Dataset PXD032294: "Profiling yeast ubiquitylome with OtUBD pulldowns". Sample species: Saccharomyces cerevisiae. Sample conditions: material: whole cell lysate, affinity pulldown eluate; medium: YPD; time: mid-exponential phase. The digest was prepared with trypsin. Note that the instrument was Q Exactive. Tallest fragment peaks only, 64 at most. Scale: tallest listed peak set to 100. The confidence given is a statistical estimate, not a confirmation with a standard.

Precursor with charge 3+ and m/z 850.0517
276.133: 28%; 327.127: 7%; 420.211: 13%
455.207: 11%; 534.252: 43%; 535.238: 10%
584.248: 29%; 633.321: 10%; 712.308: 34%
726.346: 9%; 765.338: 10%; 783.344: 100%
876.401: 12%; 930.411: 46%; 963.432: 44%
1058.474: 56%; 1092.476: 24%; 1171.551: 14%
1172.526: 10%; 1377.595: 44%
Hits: {"HSMVEQAFQIGNNESENVNSGEK": "99%"}
Mods: none; Chemical formula: C104H162N32O41S; Explained intensity: 93%; Bond coverage: 13 of 22; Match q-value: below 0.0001; Organism: Saccharomyces cerevisiae; Measured neutral mass: 2547.133 Da; Order not fixed by the main ion series: H1-V4, G11-N13, E16-N17, S20-K23
Explained peaks:
276.133: 28% internal-FQ; 327.127: 7% n/a; 420.211: 13% y4+
455.207: 11% b4+; 534.252: 43% y5+; 535.238: 10% n/a
584.248: 29% b5+; 633.321: 10% y6+; 712.308: 34% b6+
726.346: 9% n/a; 765.338: 10% b7-H2O+; 783.344: 100% b7+
876.401: 12% y8+; 930.411: 46% b8+; 963.432: 44% y9+
1058.474: 56% b9+; 1092.476: 24% y10+; 1171.551: 14% b10+
1172.526: 10% n/a; 1377.595: 44% y13+